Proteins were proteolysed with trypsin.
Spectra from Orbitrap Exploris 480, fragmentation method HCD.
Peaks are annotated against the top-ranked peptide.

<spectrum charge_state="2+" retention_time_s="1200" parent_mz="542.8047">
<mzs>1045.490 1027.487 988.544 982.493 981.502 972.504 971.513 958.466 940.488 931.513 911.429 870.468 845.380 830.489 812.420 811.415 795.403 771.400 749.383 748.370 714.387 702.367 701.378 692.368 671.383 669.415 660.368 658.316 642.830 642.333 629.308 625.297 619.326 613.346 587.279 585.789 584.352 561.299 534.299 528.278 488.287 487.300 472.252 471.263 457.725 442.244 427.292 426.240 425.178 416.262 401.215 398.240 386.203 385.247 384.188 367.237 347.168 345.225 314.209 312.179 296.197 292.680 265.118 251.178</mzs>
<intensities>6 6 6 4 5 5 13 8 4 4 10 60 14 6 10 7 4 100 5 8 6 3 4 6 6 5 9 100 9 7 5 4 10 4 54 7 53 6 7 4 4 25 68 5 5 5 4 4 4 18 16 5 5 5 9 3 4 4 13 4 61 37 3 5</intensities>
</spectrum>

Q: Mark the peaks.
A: 296.197 is b3-H2O; 314.209 is b3; 384.188 is y3-NH3; 385.247 is internal TVLA; 386.203 is y7(2+); 401.215 is y3; 427.292 is b4; 472.252 is y4; 587.279 is y5; 658.316 is y6; 771.400 is y7; 870.468 is y8; 971.513 is y9

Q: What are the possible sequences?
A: {"LTVLADAPER": "high"}
Probable co-eluting peptide: GYTVHATDLSPAAVAR, 3+, precursor 543.62. Ions: 345.225 is y3; 416.262 is y4; 487.300 is y5; 584.352 is y6; 629.308 is b6; 671.383 is y7; 845.380 is b8; 958.466 is b9; 1045.490 is b10